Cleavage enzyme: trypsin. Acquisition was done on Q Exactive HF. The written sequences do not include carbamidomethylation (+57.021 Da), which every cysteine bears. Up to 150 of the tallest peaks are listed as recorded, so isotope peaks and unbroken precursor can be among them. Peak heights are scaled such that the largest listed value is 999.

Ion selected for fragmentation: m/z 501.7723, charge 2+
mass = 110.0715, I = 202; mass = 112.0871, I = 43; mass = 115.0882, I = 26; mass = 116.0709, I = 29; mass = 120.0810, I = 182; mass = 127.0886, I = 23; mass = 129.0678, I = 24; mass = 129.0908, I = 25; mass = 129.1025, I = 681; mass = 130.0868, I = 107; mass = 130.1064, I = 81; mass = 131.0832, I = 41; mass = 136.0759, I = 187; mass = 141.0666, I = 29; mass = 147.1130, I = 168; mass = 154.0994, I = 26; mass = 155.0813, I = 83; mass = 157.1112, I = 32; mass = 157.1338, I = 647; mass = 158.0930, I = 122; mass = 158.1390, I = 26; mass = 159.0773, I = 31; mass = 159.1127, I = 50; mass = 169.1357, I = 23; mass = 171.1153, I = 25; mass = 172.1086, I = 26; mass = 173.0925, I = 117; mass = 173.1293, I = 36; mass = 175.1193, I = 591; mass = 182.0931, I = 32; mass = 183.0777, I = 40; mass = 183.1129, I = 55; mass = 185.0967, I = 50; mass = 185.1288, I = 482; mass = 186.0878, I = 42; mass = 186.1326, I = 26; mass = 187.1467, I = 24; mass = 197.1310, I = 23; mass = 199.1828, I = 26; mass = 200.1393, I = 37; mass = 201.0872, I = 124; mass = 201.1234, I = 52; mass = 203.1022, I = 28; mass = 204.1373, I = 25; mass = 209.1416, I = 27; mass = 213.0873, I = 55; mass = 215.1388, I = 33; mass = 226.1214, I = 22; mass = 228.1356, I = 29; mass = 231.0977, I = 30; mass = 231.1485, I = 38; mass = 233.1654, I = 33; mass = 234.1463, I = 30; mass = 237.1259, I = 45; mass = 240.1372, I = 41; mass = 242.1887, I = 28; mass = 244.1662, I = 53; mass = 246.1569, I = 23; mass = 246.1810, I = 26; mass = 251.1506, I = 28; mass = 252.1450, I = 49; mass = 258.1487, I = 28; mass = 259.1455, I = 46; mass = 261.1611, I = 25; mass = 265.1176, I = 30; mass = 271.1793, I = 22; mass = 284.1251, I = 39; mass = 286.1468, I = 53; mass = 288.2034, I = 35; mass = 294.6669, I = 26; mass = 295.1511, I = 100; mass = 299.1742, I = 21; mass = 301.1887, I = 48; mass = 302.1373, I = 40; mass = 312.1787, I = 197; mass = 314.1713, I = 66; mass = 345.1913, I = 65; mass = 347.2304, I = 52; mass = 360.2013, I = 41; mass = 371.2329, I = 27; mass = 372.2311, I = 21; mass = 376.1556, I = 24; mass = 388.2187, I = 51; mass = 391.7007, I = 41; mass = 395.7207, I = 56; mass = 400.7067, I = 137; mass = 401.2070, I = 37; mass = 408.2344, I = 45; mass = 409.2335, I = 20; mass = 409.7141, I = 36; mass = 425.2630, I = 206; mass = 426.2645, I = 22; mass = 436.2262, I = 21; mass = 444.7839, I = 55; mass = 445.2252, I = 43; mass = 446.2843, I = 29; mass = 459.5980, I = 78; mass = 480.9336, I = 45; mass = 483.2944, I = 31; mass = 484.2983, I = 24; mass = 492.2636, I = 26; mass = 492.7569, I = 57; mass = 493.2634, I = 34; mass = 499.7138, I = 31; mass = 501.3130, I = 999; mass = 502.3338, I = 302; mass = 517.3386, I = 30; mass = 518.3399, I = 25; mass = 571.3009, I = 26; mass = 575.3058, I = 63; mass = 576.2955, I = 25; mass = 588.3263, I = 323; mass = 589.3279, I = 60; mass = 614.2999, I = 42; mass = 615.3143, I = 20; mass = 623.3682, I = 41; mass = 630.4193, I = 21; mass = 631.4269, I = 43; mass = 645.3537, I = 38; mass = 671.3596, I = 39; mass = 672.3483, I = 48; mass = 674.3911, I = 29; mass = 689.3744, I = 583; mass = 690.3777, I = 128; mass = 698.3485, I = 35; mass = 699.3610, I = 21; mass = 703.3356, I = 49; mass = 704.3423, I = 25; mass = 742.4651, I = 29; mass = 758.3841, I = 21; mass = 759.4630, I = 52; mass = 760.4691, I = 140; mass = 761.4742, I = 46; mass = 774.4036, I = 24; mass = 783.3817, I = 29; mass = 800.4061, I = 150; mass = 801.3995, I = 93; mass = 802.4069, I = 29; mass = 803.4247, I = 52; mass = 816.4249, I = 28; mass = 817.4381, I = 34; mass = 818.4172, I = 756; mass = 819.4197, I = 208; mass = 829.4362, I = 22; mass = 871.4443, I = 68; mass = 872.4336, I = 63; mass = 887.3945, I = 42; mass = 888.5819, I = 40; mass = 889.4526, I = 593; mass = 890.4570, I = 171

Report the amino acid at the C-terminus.
Arginine, symbol R.

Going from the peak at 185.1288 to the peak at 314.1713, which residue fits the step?
It works out to 129.0425, which fits glutamate (E) (residue mass 129.0426).

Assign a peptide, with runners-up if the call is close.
{"LAETYLHR": "99%"}

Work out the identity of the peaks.
110.0715: Imm-H
112.0871: Imm-R-NH3
136.0759: Imm-Y
157.1338: a2
158.0930: y1-NH3
158.1390: a2 13C
173.0925: int AE-CO
175.1193: y1
183.0777: int AE-H2O
185.1288: b2
186.1326: b2 13C
201.0872: int AE
203.1022: int ET-CO
213.0873: int ET-H2O
231.0977: int ET
237.1259: int TY-CO
251.1506: int LH
265.1176: int TY
284.1251: int AET-H2O
294.6669: y4++
295.1511: y2-NH3
302.1373: int AET
312.1787: y2
314.1713: b3
345.1913: y5++
400.7067: y6-H2O++
401.2070: y6-H2O++ 13C
408.2344: y3-NH3
409.7141: y6++
425.2630: y3
426.2645: y3 13C
436.2262: y7-H2O++
571.3009: y4-NH3
588.3263: y4
589.3279: y4 13C
671.3596: y5-H2O
672.3483: y5-NH3
689.3744: y5
690.3777: y5 13C
800.4061: y6-H2O
818.4172: y6
819.4197: y6 13C
871.4443: y7-H2O
872.4336: y7-NH3
889.4526: y7
890.4570: y7 13C

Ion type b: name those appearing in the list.
b2 and b3.

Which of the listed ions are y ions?
y1, y2, y3, y4, y5, y6 and y7.